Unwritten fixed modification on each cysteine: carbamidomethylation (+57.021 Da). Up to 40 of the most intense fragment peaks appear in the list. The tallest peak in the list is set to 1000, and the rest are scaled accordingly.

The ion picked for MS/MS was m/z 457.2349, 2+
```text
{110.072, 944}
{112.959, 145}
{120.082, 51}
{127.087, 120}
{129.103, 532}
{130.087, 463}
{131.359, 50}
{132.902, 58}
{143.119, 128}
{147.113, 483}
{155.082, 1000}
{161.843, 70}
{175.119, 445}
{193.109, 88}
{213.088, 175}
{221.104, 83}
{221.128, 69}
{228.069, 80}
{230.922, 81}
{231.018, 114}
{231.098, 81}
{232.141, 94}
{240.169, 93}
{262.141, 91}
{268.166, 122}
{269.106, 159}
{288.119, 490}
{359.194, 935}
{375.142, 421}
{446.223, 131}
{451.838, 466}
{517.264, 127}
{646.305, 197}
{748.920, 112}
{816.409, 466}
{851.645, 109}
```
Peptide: PGIEASPDK, 99%
Precursor mass error: -0.0 ppm; From protein: Catalase (CAT, P04040); Observed mass: 912.455 Da
Matched peaks: a2 127.087 | y1-H2O 129.103 | y1-NH3 130.087 | y1 147.113 | b2 155.082 | internal PD 213.088 | a3 240.169 | y2 262.141 | b3 268.166 | internal EAS 288.119 | y3 359.194 | y4 446.223 | y5 517.264 | y6 646.305 | y8 816.409

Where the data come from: The sample is from Homo sapiens. Frag. method: HCD.